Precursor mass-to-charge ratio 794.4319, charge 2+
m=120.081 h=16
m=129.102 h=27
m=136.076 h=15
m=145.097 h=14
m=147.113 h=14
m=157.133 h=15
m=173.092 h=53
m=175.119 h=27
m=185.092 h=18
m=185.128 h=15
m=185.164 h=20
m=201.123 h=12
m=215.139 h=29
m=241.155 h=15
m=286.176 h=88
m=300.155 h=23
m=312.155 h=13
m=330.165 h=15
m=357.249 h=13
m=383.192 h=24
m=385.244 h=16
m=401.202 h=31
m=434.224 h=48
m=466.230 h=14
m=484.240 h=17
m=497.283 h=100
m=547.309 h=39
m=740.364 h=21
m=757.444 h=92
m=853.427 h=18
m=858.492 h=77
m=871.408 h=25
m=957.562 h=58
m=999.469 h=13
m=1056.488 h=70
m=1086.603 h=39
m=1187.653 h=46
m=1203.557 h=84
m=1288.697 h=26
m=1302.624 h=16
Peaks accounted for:
147.113	y1 +K
434.224	y4 +GTE
547.309	y5 +I
757.444	y7 +PI
858.492	y8 +T
957.562	y9 +V
1086.603	y10 +E
1187.653	y11 +T
1288.697	y12 +T
300.155	b3 +ADI
401.202	b4 +T
129.102	y1-H2O
383.192	b4-H2O
484.240	b5-H2O
201.123	internal VT
215.139	internal IT
312.155	internal DIT-H2O
330.165	internal DIT
Candidates:
  ADITTEVTPIIGTEK (good, 90%)
PTMs: none; Formula: C69H118N16O26; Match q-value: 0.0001; Order taken from the database: A1-I3, P9-I10, G12-E14
Further peaks fit a co-eluting peptide: TALVFGQMNEPPGAR [z=2] - b2 173.092, y1 175.119, b3 286.176, b4 385.244, y5 497.283, y7 740.364, y8 871.408, y9 999.469, y10 1056.488, y11 1203.557, y12 1302.624

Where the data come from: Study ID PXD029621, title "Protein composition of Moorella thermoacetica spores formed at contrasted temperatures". Derived from Moorella thermoacetica ATCC 39073. Sample details: strain: ATCC 39073; material: spores; treatment: sporulation at 55 °C; medium: meat liver agar; extract: total spore protein extract. Protease for the digest: trypsin. Tandem mass spectra were obtained on Exactive Plus by means of HCD fragmentation.